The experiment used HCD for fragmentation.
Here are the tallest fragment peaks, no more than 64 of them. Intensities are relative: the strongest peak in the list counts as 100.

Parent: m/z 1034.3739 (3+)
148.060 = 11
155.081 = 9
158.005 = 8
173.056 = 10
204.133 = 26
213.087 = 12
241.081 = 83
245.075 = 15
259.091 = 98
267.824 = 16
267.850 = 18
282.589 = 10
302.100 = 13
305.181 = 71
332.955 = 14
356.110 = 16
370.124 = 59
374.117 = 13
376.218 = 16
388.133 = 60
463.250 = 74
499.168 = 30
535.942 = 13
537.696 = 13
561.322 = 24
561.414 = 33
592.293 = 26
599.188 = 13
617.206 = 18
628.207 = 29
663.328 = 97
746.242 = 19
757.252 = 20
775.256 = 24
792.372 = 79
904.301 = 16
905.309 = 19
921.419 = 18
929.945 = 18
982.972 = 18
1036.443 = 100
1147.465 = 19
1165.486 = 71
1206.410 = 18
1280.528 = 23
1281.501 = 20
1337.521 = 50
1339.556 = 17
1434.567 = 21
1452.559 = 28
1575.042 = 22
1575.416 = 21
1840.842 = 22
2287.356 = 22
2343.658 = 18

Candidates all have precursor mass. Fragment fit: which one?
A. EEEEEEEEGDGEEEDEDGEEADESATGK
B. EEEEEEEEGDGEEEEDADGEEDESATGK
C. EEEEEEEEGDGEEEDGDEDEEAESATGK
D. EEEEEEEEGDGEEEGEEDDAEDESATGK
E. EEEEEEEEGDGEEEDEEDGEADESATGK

Final answer: C, EEEEEEEEGDGEEEDGDEDEEAESATGK. b and y ions that find a matching peak: 12 for A, 10 for B, 16 for C, 10 for D and 11 for E.

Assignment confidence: almost certain, 99%
Ion assignments: 173.056: int. GD, 204.133: y2, 241.081: b2-H2O, 245.075: int. ED, 259.091: b2, 302.100: int. EGD, 305.181: y3, 356.110: int. EED-H2O, 370.124: b3-H2O, 374.117: int. EED, 376.218: y4, 388.133: b3, 463.250: y5, 499.168: b4-H2O, 592.293: y6, 628.207: b5-H2O, 663.328: y7, 757.252: b6-H2O, 775.256: b6, 792.372: y8, 904.301: b7, 921.419: y9, 1036.443: y10, 1147.465: y11-H2O, 1165.486: y11, 1337.521: y13, 1452.559: y14